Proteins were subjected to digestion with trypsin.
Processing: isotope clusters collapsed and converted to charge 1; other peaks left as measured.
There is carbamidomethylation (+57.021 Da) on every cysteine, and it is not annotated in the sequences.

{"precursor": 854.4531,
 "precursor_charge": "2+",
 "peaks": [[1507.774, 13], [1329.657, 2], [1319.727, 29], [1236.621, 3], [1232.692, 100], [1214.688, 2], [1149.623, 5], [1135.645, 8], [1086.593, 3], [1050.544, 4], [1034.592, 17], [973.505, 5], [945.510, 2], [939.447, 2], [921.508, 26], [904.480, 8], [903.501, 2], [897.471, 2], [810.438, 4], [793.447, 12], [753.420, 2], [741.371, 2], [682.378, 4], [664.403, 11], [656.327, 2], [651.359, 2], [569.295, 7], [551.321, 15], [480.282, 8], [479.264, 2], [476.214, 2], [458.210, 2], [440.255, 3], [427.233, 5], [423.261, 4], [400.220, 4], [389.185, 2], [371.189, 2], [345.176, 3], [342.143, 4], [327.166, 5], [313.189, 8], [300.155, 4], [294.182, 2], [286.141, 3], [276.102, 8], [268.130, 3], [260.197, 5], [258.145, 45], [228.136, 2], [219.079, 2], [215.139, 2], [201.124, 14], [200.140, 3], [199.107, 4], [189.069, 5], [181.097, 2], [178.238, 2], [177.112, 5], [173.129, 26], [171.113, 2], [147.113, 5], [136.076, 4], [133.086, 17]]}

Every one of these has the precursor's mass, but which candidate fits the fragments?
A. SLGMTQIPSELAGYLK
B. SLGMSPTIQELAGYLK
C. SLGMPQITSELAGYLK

(B)

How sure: near certain
Fragment matches: Imm-Y at 136.076 | y1+ at 147.113 | internal-LG at 171.113 | a2+ at 173.129 | internal-PT-H2O at 181.097 | internal-GM at 189.069 | internal-PT at 199.107 | b2+ at 201.124 | internal-TI at 215.139 | internal-MS at 219.079 | b3+ at 258.145 | y2+ at 260.197 | internal-SPT-H2O at 268.130 | internal-GMS at 276.102 | internal-SPT at 286.141 | b4+ at 389.185 | y3+ at 423.261 | b5-H2O+ at 458.210 | b5+ at 476.214 | y4+ at 480.282 | y5+ at 551.321 | internal-PTIQE at 569.295 | y12-H2O++ at 651.359 | y6+ at 664.403 | internal-PTIQEL at 682.378 | y7+ at 793.447 | y8-H2O+ at 903.501 | y8-NH3+ at 904.480 | y8+ at 921.508 | y9+ at 1034.592 | y10+ at 1135.645 | y11-H2O+ at 1214.688 | y11+ at 1232.692 | y12+ at 1319.727 | y14+ at 1507.774